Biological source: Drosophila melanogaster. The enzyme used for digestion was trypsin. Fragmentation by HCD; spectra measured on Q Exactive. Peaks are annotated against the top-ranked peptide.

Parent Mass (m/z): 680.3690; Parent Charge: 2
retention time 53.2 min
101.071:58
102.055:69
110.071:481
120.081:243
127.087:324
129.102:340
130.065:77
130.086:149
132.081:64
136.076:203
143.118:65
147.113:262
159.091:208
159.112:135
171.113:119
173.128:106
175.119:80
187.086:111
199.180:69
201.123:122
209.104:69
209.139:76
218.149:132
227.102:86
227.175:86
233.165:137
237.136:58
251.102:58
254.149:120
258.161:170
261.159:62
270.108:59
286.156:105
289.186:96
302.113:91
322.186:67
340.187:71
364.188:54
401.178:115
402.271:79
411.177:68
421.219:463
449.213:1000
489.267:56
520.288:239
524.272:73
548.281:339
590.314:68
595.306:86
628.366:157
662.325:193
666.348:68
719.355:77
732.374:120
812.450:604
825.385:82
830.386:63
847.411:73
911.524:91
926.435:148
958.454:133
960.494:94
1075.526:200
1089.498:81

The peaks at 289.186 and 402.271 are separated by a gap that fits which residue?
For a gap of 113.085, the match is leucine or isoleucine (L/I), with residue mass 113.084.

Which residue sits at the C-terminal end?
Lysine, symbol K.

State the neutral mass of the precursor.
From (m/z − 1.00728) × 2 we get 1358.723 Da.

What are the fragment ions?
147.11 y1, 218.15 y2, 289.19 y3, 402.27 y4, 628.37 y6, 812.45 y8, 911.52 y9, 449.21 b4, 548.28 b5, 732.37 b7, 958.45 b9, 129.10 y1-H2O, 130.09 y1-NH3, 201.12 y2-NH3, 421.22 a4, 520.29 a5, 340.19 int(PEL), 524.27 int(PSPEL), 595.31 int(PSPELA), 101.07 imm(Q), 102.06 imm(E), 110.07 imm(H)

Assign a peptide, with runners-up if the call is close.
(pyro)-QSLHVPSPELAAK (0.99)